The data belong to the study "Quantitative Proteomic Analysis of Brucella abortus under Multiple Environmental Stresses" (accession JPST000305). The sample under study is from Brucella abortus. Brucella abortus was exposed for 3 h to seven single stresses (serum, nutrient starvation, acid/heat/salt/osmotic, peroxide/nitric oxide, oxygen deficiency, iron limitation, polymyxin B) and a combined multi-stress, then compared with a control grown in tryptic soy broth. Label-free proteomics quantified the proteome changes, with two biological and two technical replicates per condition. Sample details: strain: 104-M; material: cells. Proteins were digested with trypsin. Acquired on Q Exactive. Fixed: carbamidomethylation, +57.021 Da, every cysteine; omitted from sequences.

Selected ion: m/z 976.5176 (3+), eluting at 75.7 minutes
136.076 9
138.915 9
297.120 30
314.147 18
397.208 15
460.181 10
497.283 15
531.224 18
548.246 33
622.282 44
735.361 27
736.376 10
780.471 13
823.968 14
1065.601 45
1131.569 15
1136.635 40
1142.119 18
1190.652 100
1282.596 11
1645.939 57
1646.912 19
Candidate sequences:
- QGQYAPPPGASDIPGLEIAGDIVALGHGVK | fairly confident, 90%
Mods: none | Theoretical neutral mass: 2926.5189 Da | Error: +4.1 ppm | Share of listed intensity explained: 76% | Bonds covered: 8 of 29 | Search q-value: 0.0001 | Protein: Alcohol dehydrogenase, zinc-containing (BruAb1_1723, Q57BE2) | Residues: 56-85 | Protein's organism: Brucella abortus | Order not shown by the fragments: Q1-Q3, Y4-A5, P7-I13, P14-I18, G20-I22, V23-L25, G26-K30
Fragment ions: imm(Y) at 136.076, b3-NH3 at 297.120, b3 at 314.147, int. PGLE at 397.208, b4-NH3 at 460.181, y5 at 497.283, b5-NH3 at 531.224, b5 at 548.246, y8 at 780.471, y11 at 1065.601, y12 at 1136.635, y24²⁺ at 1142.119, y25²⁺ at 1190.652, b13 at 1282.596, y17 at 1645.939